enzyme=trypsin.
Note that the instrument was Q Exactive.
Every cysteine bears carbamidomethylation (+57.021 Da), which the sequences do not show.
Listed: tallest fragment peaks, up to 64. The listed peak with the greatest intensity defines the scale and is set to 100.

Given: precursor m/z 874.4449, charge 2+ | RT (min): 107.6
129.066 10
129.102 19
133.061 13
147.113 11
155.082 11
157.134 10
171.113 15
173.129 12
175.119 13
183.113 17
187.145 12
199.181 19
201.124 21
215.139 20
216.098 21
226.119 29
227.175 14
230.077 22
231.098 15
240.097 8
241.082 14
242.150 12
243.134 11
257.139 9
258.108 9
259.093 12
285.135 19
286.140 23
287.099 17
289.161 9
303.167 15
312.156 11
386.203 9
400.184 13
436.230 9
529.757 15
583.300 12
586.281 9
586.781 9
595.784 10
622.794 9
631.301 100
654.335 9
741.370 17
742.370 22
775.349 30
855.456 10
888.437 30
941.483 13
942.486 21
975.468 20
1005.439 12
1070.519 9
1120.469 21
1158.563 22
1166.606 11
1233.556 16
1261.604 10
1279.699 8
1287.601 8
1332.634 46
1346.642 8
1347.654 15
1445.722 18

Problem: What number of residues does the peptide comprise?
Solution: Residues: 17.

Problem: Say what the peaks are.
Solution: 133.061 -> y(1) +N, 303.167 -> y(3) +LG, 285.135 -> b(2) +HF, 775.349 -> b(7), 888.437 -> b(8) +L, 975.468 -> b(9) +S, 595.784 -> b(11)++ +TN, 1261.604 -> b(12) +A, 631.301 -> b(12)++, 1332.634 -> b(13) +A, 1445.722 -> b(14) +I, 286.140 -> y(3)-NH3, 586.281 -> b(5)-H2O, 529.757 -> b(10)-H2O++, 586.781 -> b(11)-H2O++, 622.794 -> b(12)-NH3++, 257.139 -> a(2)

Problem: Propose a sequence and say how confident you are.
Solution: HFATFGNLSTNAAILGN
Posterior probability: 0.99

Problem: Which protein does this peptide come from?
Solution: Hemoglobin-beta (G5CUP5), residues 42 to 58; number of other genes with the same peptide: 1.

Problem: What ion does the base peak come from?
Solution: m/z 631.301, ion b(12)++, the first 12 residues (HFATFGNLSTNA), charge 2+.

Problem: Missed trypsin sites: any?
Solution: Missed cleavages: none.